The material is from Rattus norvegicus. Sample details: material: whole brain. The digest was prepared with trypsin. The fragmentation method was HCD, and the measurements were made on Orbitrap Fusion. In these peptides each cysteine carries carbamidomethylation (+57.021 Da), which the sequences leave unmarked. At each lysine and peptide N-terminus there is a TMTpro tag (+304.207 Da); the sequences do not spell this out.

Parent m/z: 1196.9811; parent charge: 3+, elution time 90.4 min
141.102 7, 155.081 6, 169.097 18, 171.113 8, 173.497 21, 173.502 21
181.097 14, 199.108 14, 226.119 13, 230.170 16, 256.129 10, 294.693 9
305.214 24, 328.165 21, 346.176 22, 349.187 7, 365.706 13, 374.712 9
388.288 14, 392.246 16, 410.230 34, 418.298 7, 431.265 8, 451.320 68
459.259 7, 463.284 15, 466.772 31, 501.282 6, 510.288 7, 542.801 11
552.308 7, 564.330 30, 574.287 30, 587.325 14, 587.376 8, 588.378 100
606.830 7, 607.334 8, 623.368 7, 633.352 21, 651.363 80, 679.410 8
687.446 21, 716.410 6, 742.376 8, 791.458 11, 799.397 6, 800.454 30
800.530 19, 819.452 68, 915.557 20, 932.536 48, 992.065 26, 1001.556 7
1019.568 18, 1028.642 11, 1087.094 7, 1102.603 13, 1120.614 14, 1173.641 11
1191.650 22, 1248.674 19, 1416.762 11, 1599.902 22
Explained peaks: 451.320 (y1), 588.378 (y2), 294.693 (y2(2+)), 687.446 (y3), 800.530 (y4), 915.557 (y5), 1028.642 (y6), 716.410 (y10(2+)), 1599.902 (y12), 800.454 (y12(2+)), 1087.094 (y17(2+)), 392.246 (b1), 463.284 (b2), 564.330 (b3), 651.363 (b4), 819.452 (b6), 932.536 (b7), 1019.568 (b8), 1120.614 (b9), 1191.650 (b10), 1248.674 (b11), 1416.762 (b13), 633.352 (b4-H2O), 1001.556 (b8-H2O), 1102.603 (b9-H2O), 1173.641 (b10-H2O), 623.368 (a4), 791.458 (a6), 141.102 (int PA-CO), 155.081 (int GP), 169.097 (int PA), 171.113 (int PT-CO), 181.097 (int PT-H2O), 199.108 (int PT), 226.119 (int AGP), 256.129 (int SPA), 328.165 (int PTF-H2O), 346.176 (int PTF), 459.259 (int PTFI), 574.287 (int PTFID), 305.214 (whole tag)
Top hit: SATSPALSTAGPAPTFIDPASSTQLDLVHK
Match confidence: 0.99
Theoretical neutral mass: 3587.9332 Da
Bonds covered: 19 of 29
Species: Rattus norvegicus
Measured neutral mass: 3587.921 Da
Order not fixed by the main ion series: P5-A6, P12-A13, P14-D18, P19-A20, S21-Q24